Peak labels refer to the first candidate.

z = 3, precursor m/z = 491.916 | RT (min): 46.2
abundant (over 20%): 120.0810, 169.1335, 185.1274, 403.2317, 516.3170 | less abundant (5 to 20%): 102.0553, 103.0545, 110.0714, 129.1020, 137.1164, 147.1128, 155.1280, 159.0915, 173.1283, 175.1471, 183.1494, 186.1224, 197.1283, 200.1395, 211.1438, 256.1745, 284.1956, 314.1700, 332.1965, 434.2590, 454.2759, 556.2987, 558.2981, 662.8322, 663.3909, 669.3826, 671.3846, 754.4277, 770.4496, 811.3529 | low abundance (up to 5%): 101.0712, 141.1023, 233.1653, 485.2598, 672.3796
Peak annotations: 185.13 y1 | 332.20 y2 | 403.23 y3 | 516.32 y4 | 663.39 y5 | 811.35 b7 | 102.06 immonium E | 120.08 immonium F
Top hit: K[Label:13C(6)15N(2)]ADTEEEFLAFR[Label:13C(6)15N(4)]
Confidence in the match: very likely
Mods: a heavy SILAC label on K1 and a heavy SILAC label on R12
Calculated mass: 1472.7266 Da
Intensity explained: 45%
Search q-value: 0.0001
Organism: Homo sapiens
Residues the ladder does not order: K1-E7

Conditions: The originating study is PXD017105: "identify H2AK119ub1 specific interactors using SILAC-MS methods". Sample origin: Homo sapiens. Experimental condition: strain: HEK293T; material: nuclear extract pull-down; extract: mononucleosome pull-down, in-gel digest; bait: H2AK119ub1 mononucleosome and unmodified H2A mononucleosome mixed. The protease used was trypsin. Spectra were recorded on Q Exactive using HCD fragmentation.